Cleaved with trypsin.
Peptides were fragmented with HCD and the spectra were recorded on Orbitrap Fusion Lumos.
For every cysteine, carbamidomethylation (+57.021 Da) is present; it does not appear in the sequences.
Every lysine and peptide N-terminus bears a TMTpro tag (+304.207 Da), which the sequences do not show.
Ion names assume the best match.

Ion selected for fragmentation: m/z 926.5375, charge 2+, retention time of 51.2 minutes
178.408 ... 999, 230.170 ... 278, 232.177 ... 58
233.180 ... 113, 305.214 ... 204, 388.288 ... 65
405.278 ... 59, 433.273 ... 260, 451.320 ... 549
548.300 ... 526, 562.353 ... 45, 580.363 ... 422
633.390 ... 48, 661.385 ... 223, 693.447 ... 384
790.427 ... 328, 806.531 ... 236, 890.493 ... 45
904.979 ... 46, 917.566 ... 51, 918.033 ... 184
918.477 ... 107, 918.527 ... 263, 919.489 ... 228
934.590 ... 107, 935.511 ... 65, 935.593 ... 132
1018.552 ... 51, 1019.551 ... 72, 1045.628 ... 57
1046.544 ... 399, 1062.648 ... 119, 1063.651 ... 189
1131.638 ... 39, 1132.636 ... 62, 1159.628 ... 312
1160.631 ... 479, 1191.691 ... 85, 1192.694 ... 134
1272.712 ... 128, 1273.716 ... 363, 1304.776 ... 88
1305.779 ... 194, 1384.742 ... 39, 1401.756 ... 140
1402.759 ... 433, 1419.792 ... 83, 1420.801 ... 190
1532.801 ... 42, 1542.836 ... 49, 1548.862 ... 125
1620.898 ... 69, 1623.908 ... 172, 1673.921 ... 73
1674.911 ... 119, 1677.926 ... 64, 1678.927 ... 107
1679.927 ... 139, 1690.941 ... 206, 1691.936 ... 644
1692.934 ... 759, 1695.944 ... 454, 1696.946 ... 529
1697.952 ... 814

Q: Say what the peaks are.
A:
- y1, 451.320
- b2, 548.300
- y2, 580.363
- b6, 1046.544
- y3, 693.447
- b4, 790.427
- b7, 1159.628
- precursor-NH3²⁺ iso1, 918.527
- b1, 433.273
- y4, 806.531
- b3, 661.385
- tag ion, 305.214
- precursor-NH3²⁺, 918.033
- b9, 1401.756
- b8, 1272.712
- y6, 1062.648
- y5, 934.590
- y8, 1304.776
- y7, 1191.691
- y9, 1419.792
- a1, 405.278
- y6-NH3, 1045.628
- a6, 1018.552
- y5-NH3, 917.566
- a3, 633.390
- y2-H2O, 562.353
- a7, 1131.638

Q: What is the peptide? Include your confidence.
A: QDLEQQLLEK
How sure: 99%

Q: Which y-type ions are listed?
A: y1, y2, y3, y4, y5, y6, y7, y8 and y9.

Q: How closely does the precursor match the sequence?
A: m/z (calc) = 926.5372; error = +0.3 ppm.

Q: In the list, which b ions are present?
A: b1, b2, b3, b4, b6, b7, b8 and b9.